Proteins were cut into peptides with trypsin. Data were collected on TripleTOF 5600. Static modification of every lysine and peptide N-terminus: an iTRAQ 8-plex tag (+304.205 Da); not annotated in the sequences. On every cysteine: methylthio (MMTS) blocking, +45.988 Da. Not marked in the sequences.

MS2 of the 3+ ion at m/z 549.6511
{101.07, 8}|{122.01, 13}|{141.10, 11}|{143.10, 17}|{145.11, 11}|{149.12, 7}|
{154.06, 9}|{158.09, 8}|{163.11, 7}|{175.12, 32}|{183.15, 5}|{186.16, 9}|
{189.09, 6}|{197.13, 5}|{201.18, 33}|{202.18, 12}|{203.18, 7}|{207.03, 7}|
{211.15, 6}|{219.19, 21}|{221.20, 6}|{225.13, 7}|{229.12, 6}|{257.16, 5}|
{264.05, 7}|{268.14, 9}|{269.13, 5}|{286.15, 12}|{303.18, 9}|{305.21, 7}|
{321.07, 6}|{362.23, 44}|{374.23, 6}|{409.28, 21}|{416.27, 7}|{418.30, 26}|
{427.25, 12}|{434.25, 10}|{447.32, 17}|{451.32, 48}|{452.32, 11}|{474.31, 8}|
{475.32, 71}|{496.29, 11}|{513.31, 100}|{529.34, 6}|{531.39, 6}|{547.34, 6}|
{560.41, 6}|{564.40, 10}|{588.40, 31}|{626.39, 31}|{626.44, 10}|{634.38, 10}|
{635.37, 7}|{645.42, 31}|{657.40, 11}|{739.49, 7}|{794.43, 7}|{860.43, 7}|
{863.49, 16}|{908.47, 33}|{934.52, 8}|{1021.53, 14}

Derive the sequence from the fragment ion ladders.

Precursor m/z 549.6511, charge 3+, neutral mass 1645.931 Da.

y ladder, starting at 19.018 for water plus a proton, read from the C-terminus:
y1 175.12: +156.10 = R
y2 303.18: +128.06 = Q
y3 416.27: +113.09 = L/I
y4 513.31: +97.04 = P
y5 626.39: +113.08 = L/I
y6 739.49: +113.10 = L/I
Interval from the last y ion to the full peptide (MH+): 907.45 = unidentified residues

b-ion series, N-terminus onward, starting at 1.007 (a proton):
b1 362.23: +361.22 = G with the terminal +304.21
b2 475.32: +113.09 = L/I
b3 588.40: +113.08 = L/I
b4 645.42: +57.02 = G
b5 794.43: +149.01 = C(+45.99)
b6 908.47: +114.04 = N

The spectrum is assigned to GLLGCNIIPLQR, calculated mass 1645.931 Da. Caveat: nothing in these steps tells L from I.

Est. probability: 0.99
Assigned peaks: y4 at 513.31, b2 at 475.32, b1 at 362.23, b6 at 908.47, y1 at 175.12, y5 at 626.39, b4 at 645.42, b3 at 588.40, a2 at 447.32, b7 at 1021.53, y2-NH3 at 286.15, y4-NH3 at 496.29, y2 at 303.18, y1-NH3 at 158.09, whole tag at 305.21, y3 at 416.27, b5 at 794.43, internal GC at 207.03, y6 at 739.49, a3 at 560.41, internal GCN at 321.07, y4 2+ at 257.16